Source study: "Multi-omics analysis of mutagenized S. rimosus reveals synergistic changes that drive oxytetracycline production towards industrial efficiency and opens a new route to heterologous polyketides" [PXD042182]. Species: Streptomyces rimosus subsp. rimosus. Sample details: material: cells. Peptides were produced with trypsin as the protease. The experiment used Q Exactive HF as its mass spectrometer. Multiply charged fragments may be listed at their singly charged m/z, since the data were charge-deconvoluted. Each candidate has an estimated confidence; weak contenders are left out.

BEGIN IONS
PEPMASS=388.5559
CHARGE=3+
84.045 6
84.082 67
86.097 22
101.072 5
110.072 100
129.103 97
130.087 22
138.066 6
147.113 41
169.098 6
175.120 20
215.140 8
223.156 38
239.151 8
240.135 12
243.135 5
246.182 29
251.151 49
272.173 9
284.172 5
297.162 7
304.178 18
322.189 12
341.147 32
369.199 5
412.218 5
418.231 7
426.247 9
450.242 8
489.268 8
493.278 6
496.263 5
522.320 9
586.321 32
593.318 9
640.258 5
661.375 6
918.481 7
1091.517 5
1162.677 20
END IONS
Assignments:
  147.113 y1
  246.182 y2
  418.231 y4
  489.268 y5
  586.321 y6
  251.151 b2
  322.189 b3
  450.242 b4
  918.481 b9
  129.103 y1-H2O
  130.087 y1-NH3
  304.178 b3-H2O
  223.156 a2
  169.098 int PA
  341.147 int PAGD
  84.045 imm. Q-NH3
  84.082 imm. K-NH3
  86.097 imm. L/I
  101.072 imm. Q
  110.072 imm. H
Best candidate: HLAQKPAGDVK - firm
Molecular formula: C51H86N16O15
Calculated monoisotopic mass: 1162.6459 Da
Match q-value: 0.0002
Source protein: DNA-binding protein (SRIMR7_14900, A0ABY3Z4P8)
Residues: 85-95
Residues whose order the peaks leave open: H1-L2, G8-D9